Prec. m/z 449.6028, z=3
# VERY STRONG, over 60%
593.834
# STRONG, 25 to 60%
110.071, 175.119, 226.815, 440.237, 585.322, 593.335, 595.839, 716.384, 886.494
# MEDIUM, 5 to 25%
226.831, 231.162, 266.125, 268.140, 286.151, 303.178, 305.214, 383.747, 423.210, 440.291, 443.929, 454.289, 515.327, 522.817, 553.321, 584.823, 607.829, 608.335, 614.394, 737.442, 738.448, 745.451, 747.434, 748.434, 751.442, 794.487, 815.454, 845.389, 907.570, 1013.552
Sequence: (tmtpro)-RAVYLHQR 99%
Modifications: a TMTpro tag on the N-terminus; Elemental formula: C54[13C]7H100N18[15N]2O14; Calculated monoisotopic mass: 1345.7903 Da; Explained intensity: 47%; Cleavages seen: 7 of 7; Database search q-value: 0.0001; Measured neutral mass: 1345.787 Da
Marked peaks:
175.119,y1
303.178,y2
440.237,y3
553.321,y4
716.384,y5
815.454,y6
886.494,y7
231.162,b1++
794.487,b4
907.570,b5
454.289,b5++
522.817,b6++
286.151,y2-NH3
423.210,y3-NH3
515.327,b2-NH3
614.394,b3-NH3
443.929,prec-NH3+++
266.125,HQ internal
110.071,imm. H
305.214,whole tag

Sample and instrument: Digestion was done with trypsin. The peptides were measured on Orbitrap Fusion Lumos.